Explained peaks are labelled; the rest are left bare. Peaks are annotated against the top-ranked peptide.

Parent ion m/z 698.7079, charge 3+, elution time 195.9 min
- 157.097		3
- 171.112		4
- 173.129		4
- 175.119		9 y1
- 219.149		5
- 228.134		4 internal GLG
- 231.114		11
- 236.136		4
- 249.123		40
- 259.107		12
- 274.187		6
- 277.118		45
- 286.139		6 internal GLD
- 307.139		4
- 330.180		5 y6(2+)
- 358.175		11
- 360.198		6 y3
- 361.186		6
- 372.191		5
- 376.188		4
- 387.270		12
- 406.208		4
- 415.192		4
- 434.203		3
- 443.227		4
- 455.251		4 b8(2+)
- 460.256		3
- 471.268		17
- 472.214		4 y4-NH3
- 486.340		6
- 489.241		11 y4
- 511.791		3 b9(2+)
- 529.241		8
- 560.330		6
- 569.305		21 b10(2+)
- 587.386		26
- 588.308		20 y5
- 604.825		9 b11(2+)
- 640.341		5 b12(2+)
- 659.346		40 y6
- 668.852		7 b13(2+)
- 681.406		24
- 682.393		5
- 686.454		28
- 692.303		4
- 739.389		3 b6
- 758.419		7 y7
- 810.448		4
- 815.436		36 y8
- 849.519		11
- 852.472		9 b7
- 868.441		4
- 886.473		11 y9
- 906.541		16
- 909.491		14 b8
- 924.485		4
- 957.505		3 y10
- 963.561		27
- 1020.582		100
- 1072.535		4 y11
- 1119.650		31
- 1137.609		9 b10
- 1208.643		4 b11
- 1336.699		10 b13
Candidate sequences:
#1 RPWLEGLGLDAAGVAVEQGR: 0.99
PTMs: none | Chemical formula: C92H148N28O28 | Monoisotopic mass: 2093.1018 Da | Bonds covered: 13 of 19 | Neutral mass: 2093.102 Da | Order not fixed by the main ion series: R1-G6, Q18-G19

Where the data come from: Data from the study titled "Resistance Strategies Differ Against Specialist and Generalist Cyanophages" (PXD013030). Experimental condition: organism: Synechococcus; treatment: cyanophage infection. Digestion enzyme: trypsin. Precursors were fragmented using HCD; instrument: Q Exactive.